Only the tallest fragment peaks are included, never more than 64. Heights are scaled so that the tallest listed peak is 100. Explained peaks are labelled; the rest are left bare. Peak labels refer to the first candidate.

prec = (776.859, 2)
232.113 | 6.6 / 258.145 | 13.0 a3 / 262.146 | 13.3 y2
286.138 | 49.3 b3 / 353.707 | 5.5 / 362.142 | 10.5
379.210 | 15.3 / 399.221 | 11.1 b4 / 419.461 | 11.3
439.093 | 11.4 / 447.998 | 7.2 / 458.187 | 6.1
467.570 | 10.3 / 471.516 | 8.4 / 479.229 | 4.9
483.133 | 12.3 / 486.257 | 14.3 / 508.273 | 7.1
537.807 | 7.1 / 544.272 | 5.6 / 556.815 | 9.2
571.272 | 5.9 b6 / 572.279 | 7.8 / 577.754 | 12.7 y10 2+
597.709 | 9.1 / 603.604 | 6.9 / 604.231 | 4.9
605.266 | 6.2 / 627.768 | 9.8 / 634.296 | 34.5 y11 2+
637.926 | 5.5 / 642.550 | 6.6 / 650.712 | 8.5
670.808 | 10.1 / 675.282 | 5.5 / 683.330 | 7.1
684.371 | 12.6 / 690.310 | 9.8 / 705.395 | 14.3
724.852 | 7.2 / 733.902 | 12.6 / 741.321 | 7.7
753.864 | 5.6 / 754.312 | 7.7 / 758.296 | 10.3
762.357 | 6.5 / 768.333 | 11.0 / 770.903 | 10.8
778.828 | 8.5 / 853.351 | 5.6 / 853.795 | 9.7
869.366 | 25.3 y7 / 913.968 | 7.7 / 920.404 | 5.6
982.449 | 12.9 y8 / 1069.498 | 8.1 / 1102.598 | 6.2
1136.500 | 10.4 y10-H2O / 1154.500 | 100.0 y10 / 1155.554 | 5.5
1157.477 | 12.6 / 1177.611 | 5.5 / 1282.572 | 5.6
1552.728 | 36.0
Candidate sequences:
  GDIIN(+0.98)GIEFDESSR 40%
  none of these 60%

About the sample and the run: The origin of the sample is Brucella abortus. Recorded for this sample: material: cell lysate; extract: Strep-tag affinity pull-down of MpcA (MagStrep XT beads). Protein cleavage by trypsin. Mass spectrometer used: timsTOF Pro.